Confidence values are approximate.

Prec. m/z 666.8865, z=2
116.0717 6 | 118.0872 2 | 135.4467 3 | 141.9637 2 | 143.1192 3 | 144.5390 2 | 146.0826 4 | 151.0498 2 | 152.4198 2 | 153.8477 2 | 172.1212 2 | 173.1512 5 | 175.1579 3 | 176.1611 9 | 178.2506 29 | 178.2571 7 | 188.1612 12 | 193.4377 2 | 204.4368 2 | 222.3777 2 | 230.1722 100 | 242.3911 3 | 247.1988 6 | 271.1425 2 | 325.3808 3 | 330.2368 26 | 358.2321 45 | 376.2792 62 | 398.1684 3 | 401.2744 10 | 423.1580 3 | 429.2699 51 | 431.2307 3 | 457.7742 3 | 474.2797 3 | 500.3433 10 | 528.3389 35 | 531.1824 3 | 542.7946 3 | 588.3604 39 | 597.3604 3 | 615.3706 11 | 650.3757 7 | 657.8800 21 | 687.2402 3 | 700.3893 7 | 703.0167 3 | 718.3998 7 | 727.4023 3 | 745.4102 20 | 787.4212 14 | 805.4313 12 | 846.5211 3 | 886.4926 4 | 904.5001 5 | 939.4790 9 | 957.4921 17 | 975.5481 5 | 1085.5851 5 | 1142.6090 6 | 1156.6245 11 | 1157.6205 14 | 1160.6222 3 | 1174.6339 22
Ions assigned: nothing assigned
Peptide candidates: unidentified
Precursor neutral mass: 1331.758 Da

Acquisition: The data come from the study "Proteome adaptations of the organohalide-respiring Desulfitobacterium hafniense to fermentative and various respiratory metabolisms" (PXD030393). The specimen is from Desulfitobacterium hafniense DCB-2. Sample conditions: strain: DCB-2; material: cells; extract: OFF-Gel peptide fraction; fraction: 06. Cleavage enzyme: trypsin. Note that the data were acquired on Orbitrap Fusion Lumos with HCD fragmentation.